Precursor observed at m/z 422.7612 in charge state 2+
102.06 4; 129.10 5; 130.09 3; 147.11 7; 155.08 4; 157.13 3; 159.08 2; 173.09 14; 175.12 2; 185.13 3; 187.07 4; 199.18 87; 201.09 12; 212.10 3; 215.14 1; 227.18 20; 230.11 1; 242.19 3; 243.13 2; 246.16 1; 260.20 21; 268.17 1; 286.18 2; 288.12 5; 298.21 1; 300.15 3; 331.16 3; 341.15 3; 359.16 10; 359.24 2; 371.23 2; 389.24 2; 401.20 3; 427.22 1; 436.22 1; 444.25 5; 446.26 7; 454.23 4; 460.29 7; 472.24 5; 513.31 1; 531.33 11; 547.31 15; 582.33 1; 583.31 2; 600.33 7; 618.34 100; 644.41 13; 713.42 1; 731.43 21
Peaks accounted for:
mz,ion
147.11,y(1) +K
260.20,y(2) +L
389.24,y(3) +E
446.26,y(4) +G
547.31,y(5) +T
618.34,y(6) +A
731.43,y(7) +I
227.18,b(2) +II
298.21,b(3) +A
129.10,y(1)-H2O
130.09,y(1)-NH3
242.19,y(2)-H2O
371.23,y(3)-H2O
600.33,y(6)-H2O
713.42,y(7)-H2O
199.18,a(2)
155.08,int(AT-H2O)
157.13,int(IA-CO)
159.08,int(TG)
173.09,int(AT)
185.13,int(IA)
187.07,int(GE)
212.10,int(ATG-H2O)
215.14,int(EL-CO)
230.11,int(ATG)
243.13,int(EL)
268.17,int(IAT-H2O)
286.18,int(IAT)
288.12,int(TGE)
300.15,int(GEL)
359.16,int(ATGE)
401.20,int(TGEL)
102.06,immonium E
Potential peptides:
- IIATGELK (confidence 99%)
Chemical formula: C38H69N9O12
Error: +1.5 ppm
Share of listed intensity explained: 83%
Bonds covered: 7 of 7
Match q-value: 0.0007
Source protein: Large ribosomal subunit protein uL15 (rplO, Q2SU46)
Position in protein: 110-117
Neutral mass: 843.508 Da
Residues whose order the peaks leave open: none

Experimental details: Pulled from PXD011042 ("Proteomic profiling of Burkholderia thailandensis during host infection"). The study covers Homo sapiens and Burkholderia thailandensis. Click reaction with biotin-alkyne and streptavidin enrichment; short SDS-PAGE lane cut into 10 bands, in-gel trypsin digestion; nanoLC C18 coupled to Q Exactive, data-dependent top-15, label-free spectral counting. Sample details: extract: total lysate (input); fraction: gel band 9. Protease for the digest: trypsin. Instrument = Q Exactive.